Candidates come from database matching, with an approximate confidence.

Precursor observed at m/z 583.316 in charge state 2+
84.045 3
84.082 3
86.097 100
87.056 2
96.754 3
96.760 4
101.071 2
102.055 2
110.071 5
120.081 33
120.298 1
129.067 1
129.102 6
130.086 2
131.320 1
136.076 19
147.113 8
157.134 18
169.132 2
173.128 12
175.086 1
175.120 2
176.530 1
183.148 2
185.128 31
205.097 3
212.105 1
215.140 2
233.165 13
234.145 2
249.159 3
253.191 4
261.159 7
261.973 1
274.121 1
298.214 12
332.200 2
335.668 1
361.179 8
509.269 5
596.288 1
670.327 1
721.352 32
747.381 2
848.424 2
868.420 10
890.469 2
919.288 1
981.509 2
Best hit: LAIFPDNTFK
Est. probability: 99%
Alternatives: none
Formula: C56H84N12O15; Theoretical neutral mass: 1164.6179 Da; Intensity explained: 76%; Backbone bonds with an ion: 5 of 9; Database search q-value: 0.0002; Protein match: Calnexin (TRIADDRAFT_50321, B3RYH9); Position in protein: 163-172; Measured neutral mass: 1164.617 Da
Annotated peaks:
84.082 K-NH3 immonium
86.097 L/I immonium
87.056 N immonium
120.081 F immonium
129.102 y1-H2O
130.086 y1-NH3
147.113 y1
157.134 a2
185.128 b2
233.165 internal-IF-CO
261.159 internal-IF
298.214 b3
332.200 internal-AIF
361.179 y6^2+
509.269 y4
721.352 y6
868.420 y7
981.509 y8

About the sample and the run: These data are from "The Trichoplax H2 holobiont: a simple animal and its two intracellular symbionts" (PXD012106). Source species: Trichoplax sp. H2. Sample details: material: whole animals. Proteolysis: trypsin. Mass spectrometer: Q Exactive. Fragmentation method: HCD.